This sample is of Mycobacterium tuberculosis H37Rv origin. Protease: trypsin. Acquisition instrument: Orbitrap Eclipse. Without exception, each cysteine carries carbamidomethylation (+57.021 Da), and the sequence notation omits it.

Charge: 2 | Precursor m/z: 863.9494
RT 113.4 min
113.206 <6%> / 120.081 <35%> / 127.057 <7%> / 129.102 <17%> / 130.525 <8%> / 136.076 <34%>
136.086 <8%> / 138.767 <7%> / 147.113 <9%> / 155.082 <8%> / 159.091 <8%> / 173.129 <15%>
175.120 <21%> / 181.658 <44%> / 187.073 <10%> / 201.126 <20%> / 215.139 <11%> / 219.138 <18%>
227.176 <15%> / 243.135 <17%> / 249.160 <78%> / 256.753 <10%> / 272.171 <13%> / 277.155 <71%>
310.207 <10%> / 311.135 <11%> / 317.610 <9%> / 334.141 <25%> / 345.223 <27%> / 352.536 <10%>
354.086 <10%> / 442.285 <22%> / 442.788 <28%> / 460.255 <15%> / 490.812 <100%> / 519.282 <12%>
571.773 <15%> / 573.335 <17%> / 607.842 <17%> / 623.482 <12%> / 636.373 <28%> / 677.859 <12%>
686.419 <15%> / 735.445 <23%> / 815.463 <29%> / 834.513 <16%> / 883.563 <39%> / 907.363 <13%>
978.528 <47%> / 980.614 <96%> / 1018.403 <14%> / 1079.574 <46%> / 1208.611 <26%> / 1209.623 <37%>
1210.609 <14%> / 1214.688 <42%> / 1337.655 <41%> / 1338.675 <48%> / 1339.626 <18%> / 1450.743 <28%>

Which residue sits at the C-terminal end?
Residue: arginine (R).

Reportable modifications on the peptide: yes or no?
Nope.

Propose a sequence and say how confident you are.
1) YLLEETYELLDAVR (prob. 99%)

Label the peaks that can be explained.
175.12 [y1], 345.22 [y3], 460.26 [y4], 573.34 [y5], 686.42 [y6], 815.46 [y7], 978.53 [y8], 1079.57 [y9], 1208.61 [y10], 1337.66 [y11], 1450.74 [y12], 277.16 [b2], 519.28 [b4], 249.16 [a2], 136.08 [immonium Y], 1209.62 [y10 isotope]

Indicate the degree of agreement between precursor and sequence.
The deviation from the calculated m/z of 863.9485 is +1.0 ppm.

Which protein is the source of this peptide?
Nucleoside triphosphate pyrophosphohydrolase (mazG, P96379), residues 115 to 128.

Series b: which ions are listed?
b2 and b4.